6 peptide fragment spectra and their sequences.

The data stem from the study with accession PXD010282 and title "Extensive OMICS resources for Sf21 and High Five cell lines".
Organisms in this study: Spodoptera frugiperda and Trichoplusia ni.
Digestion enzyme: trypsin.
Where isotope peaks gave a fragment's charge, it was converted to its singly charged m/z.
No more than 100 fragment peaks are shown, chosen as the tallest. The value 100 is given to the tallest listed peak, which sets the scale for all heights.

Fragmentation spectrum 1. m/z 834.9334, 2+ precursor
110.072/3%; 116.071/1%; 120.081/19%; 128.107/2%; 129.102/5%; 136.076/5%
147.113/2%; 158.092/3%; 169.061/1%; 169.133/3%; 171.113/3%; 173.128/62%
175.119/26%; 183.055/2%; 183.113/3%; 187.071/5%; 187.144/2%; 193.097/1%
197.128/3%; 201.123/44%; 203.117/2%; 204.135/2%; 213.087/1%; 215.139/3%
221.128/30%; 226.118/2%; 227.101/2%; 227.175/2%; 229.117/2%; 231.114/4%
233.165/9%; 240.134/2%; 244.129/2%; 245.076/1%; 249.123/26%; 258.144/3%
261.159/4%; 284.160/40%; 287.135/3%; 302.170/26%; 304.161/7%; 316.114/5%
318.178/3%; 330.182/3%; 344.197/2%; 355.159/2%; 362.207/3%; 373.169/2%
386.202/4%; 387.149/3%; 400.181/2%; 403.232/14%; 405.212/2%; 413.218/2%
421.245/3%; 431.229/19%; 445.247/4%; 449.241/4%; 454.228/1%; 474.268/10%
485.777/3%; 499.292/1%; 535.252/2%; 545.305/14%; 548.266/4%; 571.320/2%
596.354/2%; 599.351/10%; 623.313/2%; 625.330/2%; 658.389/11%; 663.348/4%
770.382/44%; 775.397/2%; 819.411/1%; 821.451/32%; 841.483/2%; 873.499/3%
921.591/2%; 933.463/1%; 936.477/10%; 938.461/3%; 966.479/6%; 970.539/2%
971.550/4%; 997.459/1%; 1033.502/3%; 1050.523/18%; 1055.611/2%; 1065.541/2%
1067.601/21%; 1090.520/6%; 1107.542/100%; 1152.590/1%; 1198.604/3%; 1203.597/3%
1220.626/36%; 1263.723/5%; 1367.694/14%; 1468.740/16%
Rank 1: SINGVFLYNITENGK
Reliability: 0.95
Precursor mass error: +0.2 ppm | Explained intensity: 20%
Fragment ions: 173.128: a2; 201.123: b2; 120.081: imm(F); 1468.740: y13; 136.076: imm(Y); 129.102: y1-H2O; 548.266: y5; 318.178: y3; 938.461: y8; 1198.604: y10; 183.113: b2-H2O; 147.113: y1; 355.159: b4-NH3; 204.135: y2; 775.397: y7; 454.228: b5-NH3

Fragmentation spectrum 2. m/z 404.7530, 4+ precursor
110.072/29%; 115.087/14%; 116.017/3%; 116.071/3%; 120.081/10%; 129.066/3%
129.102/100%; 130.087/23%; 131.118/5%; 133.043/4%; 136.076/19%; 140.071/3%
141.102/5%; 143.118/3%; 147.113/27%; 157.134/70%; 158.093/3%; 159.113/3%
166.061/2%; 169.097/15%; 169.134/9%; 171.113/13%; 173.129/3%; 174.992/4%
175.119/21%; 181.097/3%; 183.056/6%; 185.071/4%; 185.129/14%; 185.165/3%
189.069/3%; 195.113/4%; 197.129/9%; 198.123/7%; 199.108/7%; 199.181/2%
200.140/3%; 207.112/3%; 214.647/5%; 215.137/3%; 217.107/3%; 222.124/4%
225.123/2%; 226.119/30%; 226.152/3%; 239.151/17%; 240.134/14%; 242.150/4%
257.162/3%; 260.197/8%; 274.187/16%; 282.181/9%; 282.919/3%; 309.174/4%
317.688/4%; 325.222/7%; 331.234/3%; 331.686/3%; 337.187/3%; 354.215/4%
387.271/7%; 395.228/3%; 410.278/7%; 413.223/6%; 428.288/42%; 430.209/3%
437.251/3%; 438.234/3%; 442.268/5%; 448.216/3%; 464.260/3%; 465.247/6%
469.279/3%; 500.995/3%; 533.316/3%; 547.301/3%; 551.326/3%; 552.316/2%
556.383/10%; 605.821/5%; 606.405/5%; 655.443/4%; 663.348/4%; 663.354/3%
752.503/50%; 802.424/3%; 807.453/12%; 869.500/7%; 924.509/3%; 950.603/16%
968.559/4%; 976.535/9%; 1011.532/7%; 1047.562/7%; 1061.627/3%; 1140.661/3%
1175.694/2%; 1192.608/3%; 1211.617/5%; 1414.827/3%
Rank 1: ALQKPQPTPVKPAIK
Reliability: 0.99
Precursor mass error: +0.5 ppm | Explained intensity: 45%
Fragment ions: 129.102: y1-H2O; 157.134: a2; 752.503: y7; 428.288: y4; 147.113: y1; 130.087: y1-NH3; 950.603: y9; 185.129: b2; 556.383: y5; 282.181: internal PAI; 260.197: y2; 325.222: internal PVK; 410.278: y4-H2O; 214.647: y4^2; 354.215: internal QKP; 1061.627: y10-NH3; 331.234: y3; 395.228: internal PTPV

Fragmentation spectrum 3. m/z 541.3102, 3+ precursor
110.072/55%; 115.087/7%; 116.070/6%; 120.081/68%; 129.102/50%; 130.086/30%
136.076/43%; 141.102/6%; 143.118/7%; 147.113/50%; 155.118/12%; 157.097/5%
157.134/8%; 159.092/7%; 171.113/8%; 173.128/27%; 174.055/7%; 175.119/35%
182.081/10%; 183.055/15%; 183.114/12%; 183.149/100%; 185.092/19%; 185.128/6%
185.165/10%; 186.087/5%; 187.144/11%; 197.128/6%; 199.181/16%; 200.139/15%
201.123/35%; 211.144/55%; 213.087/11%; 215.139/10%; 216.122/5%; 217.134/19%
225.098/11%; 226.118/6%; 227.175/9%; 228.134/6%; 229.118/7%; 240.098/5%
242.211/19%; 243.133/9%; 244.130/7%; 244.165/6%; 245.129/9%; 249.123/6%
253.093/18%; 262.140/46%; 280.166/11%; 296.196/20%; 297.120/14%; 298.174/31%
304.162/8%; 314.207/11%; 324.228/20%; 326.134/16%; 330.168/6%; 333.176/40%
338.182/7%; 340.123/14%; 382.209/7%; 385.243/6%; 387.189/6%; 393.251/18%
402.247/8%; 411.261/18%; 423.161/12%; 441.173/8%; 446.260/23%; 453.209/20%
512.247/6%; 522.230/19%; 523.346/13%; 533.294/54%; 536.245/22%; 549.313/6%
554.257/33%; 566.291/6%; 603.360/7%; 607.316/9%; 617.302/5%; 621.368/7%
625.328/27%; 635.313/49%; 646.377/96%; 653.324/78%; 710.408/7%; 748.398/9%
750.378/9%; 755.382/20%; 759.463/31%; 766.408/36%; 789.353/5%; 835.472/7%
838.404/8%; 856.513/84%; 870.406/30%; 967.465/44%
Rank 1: ISHDTVLPILSLADK
Reliability: 0.99
Precursor mass error: +0.1 ppm | Explained intensity: 62%
Fragment ions: 183.149: internal LP-CO; 646.377: y6; 856.513: y8; 653.324: b6; 110.072: imm(H); 211.144: internal LP; 533.294: y5; 147.113: y1; 129.102: y1-H2O; 635.313: b6-H2O; 262.140: y2; 333.176: y3; 766.408: b7; 201.123: b2; 554.257: b5; 759.463: y7; 130.086: y1-NH3; 173.128: a2; 625.328: a6; 446.260: y4; 536.245: b5-H2O; 453.209: b4; 324.228: internal LPI; 296.196: internal TVL-H2O; 411.261: internal TVLP; 253.093: internal HD; 199.181: internal IL-CO; 340.123: internal SHD; 183.114: b2-H2O; 225.098: internal SH; 314.207: internal TVL; 748.398: b7-H2O; 227.175: internal IL; 157.134: internal LA-CO; 441.173: internal SHDT; 338.182: b3; 244.130: y2-H2O; 387.189: internal SLAD; 385.243: internal LSLA; 185.128: internal LA

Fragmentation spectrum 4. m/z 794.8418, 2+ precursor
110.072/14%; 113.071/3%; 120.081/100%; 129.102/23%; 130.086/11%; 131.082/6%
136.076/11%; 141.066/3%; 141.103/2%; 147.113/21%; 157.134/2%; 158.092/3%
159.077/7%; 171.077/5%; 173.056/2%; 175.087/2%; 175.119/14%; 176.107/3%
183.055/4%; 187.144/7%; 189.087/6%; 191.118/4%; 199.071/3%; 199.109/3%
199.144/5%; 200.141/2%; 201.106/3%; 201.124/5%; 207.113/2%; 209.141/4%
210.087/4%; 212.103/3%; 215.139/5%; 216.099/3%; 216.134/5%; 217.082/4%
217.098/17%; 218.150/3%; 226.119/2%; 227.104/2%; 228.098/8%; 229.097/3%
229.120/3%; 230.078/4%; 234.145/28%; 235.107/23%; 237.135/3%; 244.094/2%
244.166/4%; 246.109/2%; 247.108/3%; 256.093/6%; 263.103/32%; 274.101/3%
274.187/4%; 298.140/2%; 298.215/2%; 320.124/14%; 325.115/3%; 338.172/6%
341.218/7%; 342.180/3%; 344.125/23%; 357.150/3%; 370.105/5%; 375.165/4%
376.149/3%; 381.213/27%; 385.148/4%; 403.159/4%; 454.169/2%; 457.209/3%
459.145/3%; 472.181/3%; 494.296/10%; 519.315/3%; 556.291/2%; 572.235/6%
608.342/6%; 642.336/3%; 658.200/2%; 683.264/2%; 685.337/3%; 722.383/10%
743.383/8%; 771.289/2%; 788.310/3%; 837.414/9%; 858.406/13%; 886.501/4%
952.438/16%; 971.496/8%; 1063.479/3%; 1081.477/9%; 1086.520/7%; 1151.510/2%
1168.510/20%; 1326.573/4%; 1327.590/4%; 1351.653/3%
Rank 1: FNGTSEDDDNLFSK
Reliability: 0.90
Precursor mass error: +0.1 ppm | Explained intensity: 33% | Protein: SFRICE_025807 (SFRICE_025807, A0A2H1VNR6)
Fragment ions: 120.081: imm(F); 234.145: y2; 381.213: y3; 129.102: y1-H2O; 147.113: y1; 130.086: y1-NH3; 494.296: y4; 228.098: internal GTS-H2O; 608.342: y5; 216.134: y2-H2O; 403.159: b4-NH3; 246.109: internal GTS

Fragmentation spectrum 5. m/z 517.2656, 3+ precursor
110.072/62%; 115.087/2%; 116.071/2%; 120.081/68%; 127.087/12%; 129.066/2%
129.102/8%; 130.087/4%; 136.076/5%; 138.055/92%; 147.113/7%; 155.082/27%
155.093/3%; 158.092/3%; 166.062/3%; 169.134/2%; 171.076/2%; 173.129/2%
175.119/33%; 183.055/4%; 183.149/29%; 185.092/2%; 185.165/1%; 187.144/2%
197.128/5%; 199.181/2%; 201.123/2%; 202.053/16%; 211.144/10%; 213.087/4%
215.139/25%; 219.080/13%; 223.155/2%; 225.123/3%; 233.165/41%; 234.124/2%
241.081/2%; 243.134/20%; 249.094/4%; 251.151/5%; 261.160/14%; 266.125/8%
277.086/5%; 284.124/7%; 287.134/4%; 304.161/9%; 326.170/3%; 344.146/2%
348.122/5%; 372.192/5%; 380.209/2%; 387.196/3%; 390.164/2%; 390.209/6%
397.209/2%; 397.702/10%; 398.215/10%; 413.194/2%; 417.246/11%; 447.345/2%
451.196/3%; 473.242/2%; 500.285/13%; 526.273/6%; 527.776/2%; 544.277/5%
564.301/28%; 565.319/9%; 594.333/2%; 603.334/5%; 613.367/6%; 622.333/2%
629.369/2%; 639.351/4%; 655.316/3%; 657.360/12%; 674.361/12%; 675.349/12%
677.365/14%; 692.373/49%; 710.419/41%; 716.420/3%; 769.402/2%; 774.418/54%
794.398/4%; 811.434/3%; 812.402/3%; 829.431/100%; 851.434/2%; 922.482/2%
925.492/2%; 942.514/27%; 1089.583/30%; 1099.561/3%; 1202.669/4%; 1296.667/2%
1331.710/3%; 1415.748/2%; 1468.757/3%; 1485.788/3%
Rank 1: AM[+15.9949]EIFIHQFLER
Reliability: 0.99
Precursor mass error: -0.6 ppm | Explained intensity: 56% | Protein: Leucine carboxyl methyltransferase 1 (LOC118278292, A0A2H1WG20)
Fragment ions: 829.431: y6; 120.081: imm(F); 110.072: imm(H); 692.373: y5; 233.165: internal IF-CO; 175.119: y1; 1089.583: y8; 155.082: b2-CH4SO; 942.514: y7; 215.139: internal EI-CO; 243.134: internal EI; 261.160: internal IF; 219.080: b2; 657.360: y10-H2O^2; 675.349: y5-NH3; 674.361: y5-H2O; 417.246: y3; 304.161: y2; 266.125: internal HQ; 284.124: b3-CH4SO; 251.151: internal IH; 348.122: b3; 277.086: internal M[+15.9949]E; 544.277: b5-CH4SO; 1202.669: y9; 287.134: y2-NH3; 158.092: y1-NH3; 225.123: internal EI-H2O; 812.402: y6-NH3; 1331.710: y10; 397.209: b4-CH4SO; 922.482: b8-CH4SO; 925.492: y7-NH3; 223.155: internal IH-CO; 413.194: internal HQF

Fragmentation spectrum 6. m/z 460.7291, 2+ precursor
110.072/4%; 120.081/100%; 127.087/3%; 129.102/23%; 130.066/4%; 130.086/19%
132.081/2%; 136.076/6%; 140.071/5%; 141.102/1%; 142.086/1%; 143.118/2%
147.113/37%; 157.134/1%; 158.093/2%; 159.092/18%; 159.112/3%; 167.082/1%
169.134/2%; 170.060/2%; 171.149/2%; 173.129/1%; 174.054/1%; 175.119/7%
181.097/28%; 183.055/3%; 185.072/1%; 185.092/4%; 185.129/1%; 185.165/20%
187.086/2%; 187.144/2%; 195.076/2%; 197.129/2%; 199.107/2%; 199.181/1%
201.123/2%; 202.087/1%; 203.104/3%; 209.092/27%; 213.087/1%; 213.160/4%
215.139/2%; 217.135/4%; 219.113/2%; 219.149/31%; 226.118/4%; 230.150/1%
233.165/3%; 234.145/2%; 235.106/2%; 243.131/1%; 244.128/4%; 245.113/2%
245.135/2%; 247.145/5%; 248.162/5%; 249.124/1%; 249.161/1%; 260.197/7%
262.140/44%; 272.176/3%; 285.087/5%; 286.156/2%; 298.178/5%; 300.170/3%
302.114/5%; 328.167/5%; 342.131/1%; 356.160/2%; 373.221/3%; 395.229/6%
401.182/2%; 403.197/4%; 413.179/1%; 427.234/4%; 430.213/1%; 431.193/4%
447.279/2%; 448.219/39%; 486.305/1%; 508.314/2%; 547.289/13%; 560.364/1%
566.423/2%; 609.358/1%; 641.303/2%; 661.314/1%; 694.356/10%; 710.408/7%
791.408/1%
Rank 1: EPFVWDK
Reliability: 0.99
Precursor mass error: -0.3 ppm | Explained intensity: 64%
Fragment ions: 120.081: imm(F); 262.140: y2; 448.219: y3; 147.113: y1; 219.149: internal FV-CO; 209.092: b2-H2O; 129.102: y1-H2O; 130.086: y1-NH3; 159.092: imm(W); 547.289: y4; 694.356: y5; 302.114: internal WD; 247.145: internal FV; 431.193: y3-NH3; 244.128: y2-H2O; 286.156: internal VW; 199.107: a2; 401.182: internal VWD; 356.160: b3-H2O; 245.113: y2-NH3; 641.303: b5-H2O; 430.213: y3-H2O; 791.408: y6